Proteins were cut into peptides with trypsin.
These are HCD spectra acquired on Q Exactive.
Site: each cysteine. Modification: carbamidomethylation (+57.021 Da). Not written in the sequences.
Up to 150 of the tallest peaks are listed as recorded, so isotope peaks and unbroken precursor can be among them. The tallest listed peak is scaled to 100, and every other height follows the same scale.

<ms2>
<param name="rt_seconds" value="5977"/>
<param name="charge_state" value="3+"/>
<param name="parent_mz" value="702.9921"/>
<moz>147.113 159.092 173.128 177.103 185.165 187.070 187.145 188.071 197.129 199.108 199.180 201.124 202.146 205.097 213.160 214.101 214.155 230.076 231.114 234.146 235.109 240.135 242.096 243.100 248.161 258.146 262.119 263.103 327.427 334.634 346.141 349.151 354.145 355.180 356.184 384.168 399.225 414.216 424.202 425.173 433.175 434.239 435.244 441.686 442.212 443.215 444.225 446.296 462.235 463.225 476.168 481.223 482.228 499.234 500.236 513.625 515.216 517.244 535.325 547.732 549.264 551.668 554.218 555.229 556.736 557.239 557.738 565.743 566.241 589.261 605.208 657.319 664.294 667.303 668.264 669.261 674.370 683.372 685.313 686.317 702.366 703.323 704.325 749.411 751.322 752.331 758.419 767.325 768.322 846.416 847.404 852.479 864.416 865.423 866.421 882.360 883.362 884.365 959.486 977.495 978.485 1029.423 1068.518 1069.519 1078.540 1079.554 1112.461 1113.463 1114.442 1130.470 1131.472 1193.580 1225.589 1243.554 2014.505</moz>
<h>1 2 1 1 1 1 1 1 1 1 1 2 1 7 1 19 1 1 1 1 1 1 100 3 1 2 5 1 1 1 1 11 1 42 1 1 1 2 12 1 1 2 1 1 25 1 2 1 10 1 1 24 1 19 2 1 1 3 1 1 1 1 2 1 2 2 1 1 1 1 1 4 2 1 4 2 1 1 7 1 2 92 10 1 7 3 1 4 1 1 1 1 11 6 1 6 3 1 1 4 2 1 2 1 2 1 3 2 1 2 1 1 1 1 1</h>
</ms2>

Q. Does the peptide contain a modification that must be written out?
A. Negative.

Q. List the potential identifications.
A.
  HTDAENVDFTILSDDWTK (confident)

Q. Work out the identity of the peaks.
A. y1+ (147.113), W immonium (159.092), y2+ (248.161), b6++ (334.634), b3+ (354.145), b7++ (384.168), b4+ (425.173), b8-NH3++ (433.175), y3+ (434.239), y3+ M+1 (435.244), b8++ (441.686), b9++ (515.216), y4+ (549.264), b5+ (554.218), b10-H2O++ (556.736), b10-H2O++ M+1 (557.239), b10-H2O++ M+2 (557.738), b10++ (565.743), b10++ M+1 (566.241), y5+ (664.294), b6+ (668.264), b6+ M+1 (669.261), y6+ (751.322), y6+ M+1 (752.331), b7+ (767.325), b7+ M+1 (768.322), y7+ (864.416), y7+ M+1 (865.423), y7+ M+2 (866.421), b8+ (882.360), b8+ M+1 (883.362), b8+ M+2 (884.365), y8-H2O+ (959.486), y8+ (977.495), b9+ (1029.423), y9+ (1078.540), b10-H2O+ (1112.461), b10-H2O+ M+1 (1113.463), b10+ (1130.470), b10+ M+1 (1131.472), y10+ (1225.589), b11+ (1243.554)

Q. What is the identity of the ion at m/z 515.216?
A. That peak, m/z 515.216, is b9++: the first 9 residues (HTDAENVDF), charge 2+.